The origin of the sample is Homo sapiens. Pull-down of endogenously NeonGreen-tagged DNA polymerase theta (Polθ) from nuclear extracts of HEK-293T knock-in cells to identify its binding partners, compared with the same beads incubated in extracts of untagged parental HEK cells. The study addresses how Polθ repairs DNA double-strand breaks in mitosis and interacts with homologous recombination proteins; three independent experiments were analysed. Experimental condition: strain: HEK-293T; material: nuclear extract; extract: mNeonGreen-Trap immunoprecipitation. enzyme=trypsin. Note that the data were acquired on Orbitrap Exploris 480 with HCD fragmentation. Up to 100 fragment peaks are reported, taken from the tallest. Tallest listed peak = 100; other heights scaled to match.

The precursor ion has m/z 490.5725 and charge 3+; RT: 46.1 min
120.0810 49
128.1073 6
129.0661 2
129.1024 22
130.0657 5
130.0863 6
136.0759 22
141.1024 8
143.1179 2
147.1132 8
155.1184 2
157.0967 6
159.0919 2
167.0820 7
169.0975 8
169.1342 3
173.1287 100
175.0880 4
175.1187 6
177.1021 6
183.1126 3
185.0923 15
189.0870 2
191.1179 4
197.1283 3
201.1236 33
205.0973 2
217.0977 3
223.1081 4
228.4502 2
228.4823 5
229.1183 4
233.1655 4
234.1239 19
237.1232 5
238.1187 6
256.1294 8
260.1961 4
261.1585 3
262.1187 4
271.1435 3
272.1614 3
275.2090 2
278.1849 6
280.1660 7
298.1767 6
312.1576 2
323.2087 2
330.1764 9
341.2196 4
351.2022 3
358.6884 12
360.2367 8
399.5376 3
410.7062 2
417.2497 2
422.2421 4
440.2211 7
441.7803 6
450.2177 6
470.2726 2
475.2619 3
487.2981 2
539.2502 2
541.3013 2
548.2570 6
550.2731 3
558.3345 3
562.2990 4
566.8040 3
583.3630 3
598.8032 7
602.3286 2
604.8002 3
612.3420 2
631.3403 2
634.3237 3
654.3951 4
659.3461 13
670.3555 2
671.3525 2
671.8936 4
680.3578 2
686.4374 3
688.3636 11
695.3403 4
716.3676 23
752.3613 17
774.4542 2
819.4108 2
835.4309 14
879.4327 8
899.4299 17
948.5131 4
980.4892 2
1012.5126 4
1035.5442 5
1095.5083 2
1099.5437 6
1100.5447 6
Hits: {"NFLDTYGPSDKGR": "99%"}
Elemental formula: C64H96N18O22
Error: +0.7 ppm
Backbone bonds with an ion: 10 of 12
From protein: Transmembrane protein 131-like (TMEM131L, A2VDJ0)
Position in protein: 934-946
Species: Homo sapiens
Observed mass: 1468.696 Da
Order not fixed by the main ion series: N1-F2, K11-G12
Assigned peaks:
- 120.0810: immonium F
- 136.0759: immonium Y
- 175.1187: y1
- 234.1239: a2
- 262.1187: b2
- 330.1764: y6^2+
- 358.6884: y7^2+
- 360.2367: y3
- 440.2211: y8^2+
- 475.2619: y4
- 539.2502: y10-H2O^2+
- 548.2570: y10^2+
- 562.2990: y5
- 604.8002: y11^2+
- 659.3461: y6
- 716.3676: y7
- 879.4327: y8
- 980.4892: y9
- 1095.5083: y10